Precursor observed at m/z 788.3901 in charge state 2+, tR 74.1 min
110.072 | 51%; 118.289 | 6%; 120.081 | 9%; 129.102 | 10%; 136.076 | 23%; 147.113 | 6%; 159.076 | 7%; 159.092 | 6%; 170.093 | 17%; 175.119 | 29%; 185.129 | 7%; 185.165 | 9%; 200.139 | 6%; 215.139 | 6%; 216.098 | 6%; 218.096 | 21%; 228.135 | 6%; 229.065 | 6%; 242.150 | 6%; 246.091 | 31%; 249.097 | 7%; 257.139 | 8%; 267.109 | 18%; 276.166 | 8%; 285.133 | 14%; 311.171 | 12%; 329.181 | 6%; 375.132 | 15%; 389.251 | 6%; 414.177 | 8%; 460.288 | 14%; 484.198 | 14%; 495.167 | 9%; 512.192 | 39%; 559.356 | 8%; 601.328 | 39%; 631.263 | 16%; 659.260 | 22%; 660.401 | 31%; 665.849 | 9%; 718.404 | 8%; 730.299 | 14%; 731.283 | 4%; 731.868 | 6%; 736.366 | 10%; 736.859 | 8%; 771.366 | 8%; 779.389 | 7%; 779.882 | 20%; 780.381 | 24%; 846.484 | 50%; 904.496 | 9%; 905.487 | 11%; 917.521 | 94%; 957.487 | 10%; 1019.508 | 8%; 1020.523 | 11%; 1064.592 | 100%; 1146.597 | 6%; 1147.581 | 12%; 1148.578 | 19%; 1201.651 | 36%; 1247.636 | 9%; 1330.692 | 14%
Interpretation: NMEHFAWTVALTR
Assignment confidence: confident
Molecular formula: C71H106N20O19S
Intensity explained: 76%
Backbone bonds with an ion: 11 of 12
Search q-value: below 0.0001
Taxon: Paracoccus denitrificans
Observed mass: 1574.766 Da
Peak annotations: 110.07 -> immonium H; 120.08 -> immonium F; 159.09 -> immonium W; 175.12 -> y1; 185.13 -> int(AL); 215.14 -> int(LT); 218.10 -> a2; 229.07 -> b2-NH3; 246.09 -> b2; 249.10 -> int(EH-H2O); 257.14 -> int(HF-CO); 267.11 -> int(EH); 276.17 -> y2; 285.13 -> int(HF); 375.13 -> b3; 389.25 -> y3; 414.18 -> int(EHF); 460.29 -> y4; 484.20 -> a4; 495.17 -> b4-NH3; 512.19 -> b4; 559.36 -> y5; 601.33 -> y10^2+; 631.26 -> a5; 659.26 -> b5; 660.40 -> y6; 665.85 -> y11^2+; 730.30 -> b6; 779.39 -> precursor-H2O^2+; 779.88 -> precursor-NH3^2+; 780.38 -> precursor-NH3^2+ iso1; 846.48 -> y7; 917.52 -> y8; 1064.59 -> y9; 1201.65 -> y10; 1330.69 -> y11

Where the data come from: The biological source of the sample is Paracoccus denitrificans SD1. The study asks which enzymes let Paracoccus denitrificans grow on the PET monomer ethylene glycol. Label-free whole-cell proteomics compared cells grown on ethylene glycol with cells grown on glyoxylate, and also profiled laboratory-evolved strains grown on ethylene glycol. Sample conditions: material: cells. Protein digestion was performed with trypsin. The spectra come from Orbitrap Exploris 480, and fragmentation was by HCD.